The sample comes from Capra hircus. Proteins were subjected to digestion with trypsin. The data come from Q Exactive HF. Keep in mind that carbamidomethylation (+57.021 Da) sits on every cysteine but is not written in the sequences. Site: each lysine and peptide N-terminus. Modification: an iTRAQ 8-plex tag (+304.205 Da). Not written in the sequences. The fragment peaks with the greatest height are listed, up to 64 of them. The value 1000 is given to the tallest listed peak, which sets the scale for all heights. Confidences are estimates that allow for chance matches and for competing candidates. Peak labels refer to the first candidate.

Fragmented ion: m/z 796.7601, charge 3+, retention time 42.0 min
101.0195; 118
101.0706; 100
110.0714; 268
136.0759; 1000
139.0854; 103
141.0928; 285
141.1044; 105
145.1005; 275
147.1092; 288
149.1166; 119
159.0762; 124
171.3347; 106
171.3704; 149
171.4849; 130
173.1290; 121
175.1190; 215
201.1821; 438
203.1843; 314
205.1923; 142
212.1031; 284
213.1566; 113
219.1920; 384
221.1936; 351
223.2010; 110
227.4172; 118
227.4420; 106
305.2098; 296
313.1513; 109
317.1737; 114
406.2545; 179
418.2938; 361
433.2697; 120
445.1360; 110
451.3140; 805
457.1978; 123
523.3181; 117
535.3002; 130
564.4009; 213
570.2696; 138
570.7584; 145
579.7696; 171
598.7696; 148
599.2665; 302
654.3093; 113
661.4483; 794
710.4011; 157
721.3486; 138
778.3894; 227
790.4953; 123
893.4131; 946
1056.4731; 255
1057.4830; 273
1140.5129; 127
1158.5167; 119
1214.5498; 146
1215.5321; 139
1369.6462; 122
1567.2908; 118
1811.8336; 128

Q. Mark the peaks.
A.
136.0759: immonium Y
305.2098: tag ion
406.2545: b1
451.3140: y1
535.3002: b2
564.4009: y2
661.4483: y3
778.3894: b5
790.4953: y4
893.4131: b6
1056.4731: b7
1057.4830: b7 iso1
1214.5498: b9

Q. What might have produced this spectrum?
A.
* TEGGEDYTGATVIEPLK (very high, 99%)